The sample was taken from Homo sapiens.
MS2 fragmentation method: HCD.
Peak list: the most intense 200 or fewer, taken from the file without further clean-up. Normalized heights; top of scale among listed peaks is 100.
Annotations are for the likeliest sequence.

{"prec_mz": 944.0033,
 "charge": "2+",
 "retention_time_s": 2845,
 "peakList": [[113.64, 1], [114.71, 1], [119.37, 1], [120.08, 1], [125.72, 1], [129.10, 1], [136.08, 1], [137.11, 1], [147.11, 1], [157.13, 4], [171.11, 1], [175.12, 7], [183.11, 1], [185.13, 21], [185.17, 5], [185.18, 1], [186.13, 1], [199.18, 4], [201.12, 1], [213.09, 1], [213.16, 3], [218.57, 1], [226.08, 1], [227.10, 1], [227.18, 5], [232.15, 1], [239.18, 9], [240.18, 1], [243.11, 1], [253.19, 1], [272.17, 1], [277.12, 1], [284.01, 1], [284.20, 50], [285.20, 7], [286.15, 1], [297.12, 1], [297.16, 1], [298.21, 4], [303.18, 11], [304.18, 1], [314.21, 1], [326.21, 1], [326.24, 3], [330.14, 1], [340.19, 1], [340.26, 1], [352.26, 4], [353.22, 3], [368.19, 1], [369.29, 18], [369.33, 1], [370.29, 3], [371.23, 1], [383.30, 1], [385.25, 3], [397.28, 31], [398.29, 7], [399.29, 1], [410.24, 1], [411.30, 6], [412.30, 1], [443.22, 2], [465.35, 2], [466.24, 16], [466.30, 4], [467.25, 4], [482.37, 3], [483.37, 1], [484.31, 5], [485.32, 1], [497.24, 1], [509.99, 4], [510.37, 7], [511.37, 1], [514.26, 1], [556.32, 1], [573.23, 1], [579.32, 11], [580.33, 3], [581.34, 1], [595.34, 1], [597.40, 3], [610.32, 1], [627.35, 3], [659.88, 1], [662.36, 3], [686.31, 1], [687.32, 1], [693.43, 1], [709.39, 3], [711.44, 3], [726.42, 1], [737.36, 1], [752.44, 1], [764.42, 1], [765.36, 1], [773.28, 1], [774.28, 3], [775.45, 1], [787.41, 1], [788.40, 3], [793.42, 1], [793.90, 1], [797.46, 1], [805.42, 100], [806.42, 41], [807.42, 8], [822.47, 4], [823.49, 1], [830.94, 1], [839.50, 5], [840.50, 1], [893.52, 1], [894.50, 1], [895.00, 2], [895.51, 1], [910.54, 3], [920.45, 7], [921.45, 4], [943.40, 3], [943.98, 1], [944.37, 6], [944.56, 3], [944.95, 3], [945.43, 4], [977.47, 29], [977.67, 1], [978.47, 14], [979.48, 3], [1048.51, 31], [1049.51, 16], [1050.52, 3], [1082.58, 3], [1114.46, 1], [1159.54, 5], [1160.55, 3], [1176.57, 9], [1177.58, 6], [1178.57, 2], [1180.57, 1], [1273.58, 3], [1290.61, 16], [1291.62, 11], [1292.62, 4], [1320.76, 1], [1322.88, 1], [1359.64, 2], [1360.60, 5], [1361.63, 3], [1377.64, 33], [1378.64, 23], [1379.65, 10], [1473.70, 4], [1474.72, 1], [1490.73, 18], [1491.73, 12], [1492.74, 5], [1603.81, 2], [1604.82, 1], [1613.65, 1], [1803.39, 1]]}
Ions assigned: 136.08 is Y immonium, 157.13 is a2, 171.11 is AV internal, 175.12 is y1, 183.11 is LS-H2O internal, 185.13 is b2, 185.17 is VI-CO internal, 186.13 is b2 13C, 199.18 is IL-CO internal, 201.12 is LS internal, 213.09 is DP internal, 213.16 is VI internal, 227.10 is PE internal, 227.18 is IL internal, 243.11 is NQ internal, 284.20 is b3, 285.20 is b3 13C, 286.15 is y2-NH3, 303.18 is y2, 314.21 is ILS internal, 326.24 is VIL internal, 330.14 is SNQ internal, 340.19 is PEL internal, 369.29 is a4, 370.29 is a4 13C, 397.28 is b4, 398.29 is b4 13C, 399.29 is b4 13C2, 443.22 is LSNQ internal, 466.24 is y3, 467.25 is y3 13C, 482.37 is a5, 483.37 is a5 13C, 510.37 is b5, 511.37 is b5 13C, 579.32 is y4, 597.40 is b6, 693.43 is b7-H2O, 711.44 is b7, 787.41 is y6-H2O, 788.40 is y6-NH3, 793.90 is y14-NH3++, 805.42 is y6, 806.42 is y6 13C, 807.42 is y6 13C2, 822.47 is b8-NH3, 839.50 is b8, 840.50 is b8 13C, 893.52 is b9-NH3, 910.54 is b9, 920.45 is y7, 921.45 is y7 13C, 977.47 is y8, 978.47 is y8 13C, 979.48 is y8 13C2, 1048.51 is y9, 1049.51 is y9 13C, 1050.52 is y9 13C2, 1082.58 is b11, 1159.54 is y10-NH3, 1176.57 is y10, 1177.58 is y10 13C, 1178.57 is y10 13C2, 1273.58 is y11-NH3, 1290.61 is y11, 1291.62 is y11 13C, 1292.62 is y11 13C2, 1359.64 is y12-H2O, 1377.64 is y12, 1378.64 is y12 13C, 1379.65 is y12 13C2, 1473.70 is y13-NH3, 1490.73 is y13, 1491.73 is y13 13C, 1492.74 is y13 13C2, 1603.81 is y14, 1604.82 is y14 13C
First choice: LAVILSNQAGDPELYQR - high, 99%
PTMs: none
Elemental formula: C83H135N23O27
Calculated monoisotopic mass: 1885.9898 Da
Precursor mass error: +1.2 ppm
Cleavages seen: 14 of 16
Source protein: Protein transport protein Sec16B (SEC16B, Q96JE7)
Organism: Homo sapiens
Order taken from the database: L1-A2, P12-E13